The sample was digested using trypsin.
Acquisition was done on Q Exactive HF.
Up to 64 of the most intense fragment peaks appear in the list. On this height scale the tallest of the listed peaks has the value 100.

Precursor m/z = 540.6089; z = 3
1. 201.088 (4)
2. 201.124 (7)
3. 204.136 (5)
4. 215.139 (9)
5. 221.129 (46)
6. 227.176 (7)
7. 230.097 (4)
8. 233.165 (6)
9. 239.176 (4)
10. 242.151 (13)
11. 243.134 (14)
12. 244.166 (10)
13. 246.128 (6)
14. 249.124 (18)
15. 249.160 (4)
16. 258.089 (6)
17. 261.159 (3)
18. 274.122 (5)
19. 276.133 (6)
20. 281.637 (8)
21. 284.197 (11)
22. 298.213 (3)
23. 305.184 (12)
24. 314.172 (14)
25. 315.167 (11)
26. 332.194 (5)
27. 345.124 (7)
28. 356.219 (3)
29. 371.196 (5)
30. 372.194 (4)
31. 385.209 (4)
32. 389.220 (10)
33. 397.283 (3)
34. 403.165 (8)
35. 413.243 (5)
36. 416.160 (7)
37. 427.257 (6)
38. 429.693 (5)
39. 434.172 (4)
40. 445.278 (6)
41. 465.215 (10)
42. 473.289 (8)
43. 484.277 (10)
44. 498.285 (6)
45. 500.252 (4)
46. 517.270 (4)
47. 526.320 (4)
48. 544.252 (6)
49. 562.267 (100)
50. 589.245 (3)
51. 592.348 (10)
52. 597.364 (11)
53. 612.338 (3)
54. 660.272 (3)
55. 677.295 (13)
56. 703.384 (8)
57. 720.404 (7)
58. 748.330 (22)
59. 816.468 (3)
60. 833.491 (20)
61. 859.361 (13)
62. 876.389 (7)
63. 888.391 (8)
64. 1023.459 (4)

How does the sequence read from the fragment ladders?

The precursor at m/z 540.6089, charge 3+, has a neutral mass of 1618.805 Da.

Reading the y ions from the C-terminus, with water plus a proton (19.018) as the start:
y(n) 305.184: +286.166 = an unresolved gap
y(n) 465.215: +160.031 = C(+57.02)
y(n) 562.267: +97.052 = P
y(n) 677.295: +115.028 = D
y(n) 748.330: +71.035 = A
y(n) 876.389: +128.059 = Q
y(n) 1023.459: +147.070 = F
Taking the last y ion from MH+ leaves 596.35 = an unresolved gap

In the b series, reading runs from the N-terminus and begins at a proton (1.007):
b(n) 284.197: +283.190 = an unresolved gap
b(n) 397.283: +113.086 = L/I
b(n) 526.320: +129.037 = E
b(n) 597.364: +71.044 = A

Partial sequence: <283.190>LEAFQADPC(cam)<286.166>. I and L are not distinguished.

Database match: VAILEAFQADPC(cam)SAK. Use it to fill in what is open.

VAI accounts for the 283.190 gap (calc. 283.190).
SAK accounts for the 286.166 gap (calc. 286.164).
Calculated mass 1618.802 Da; observed 1618.805 Da.

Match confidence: confident
Identified fragments: 201.124 = y2-NH3; 281.637 = y5²⁺; 284.197 = b3; 298.213 = internal AIL; 305.184 = y3; 314.172 = internal LEA; 345.124 = internal PC(cam)S; 356.219 = internal ILE; 397.283 = b4; 416.160 = internal PC(cam)SA; 427.257 = internal AILE; 429.693 = y8-H2O²⁺; 465.215 = y4; 526.320 = b5; 544.252 = y5-H2O; 562.267 = y5; 597.364 = b6; 660.272 = y6-NH3; 677.295 = y6; 748.330 = y7; 859.361 = y8-NH3; 876.389 = y8; 1023.459 = y9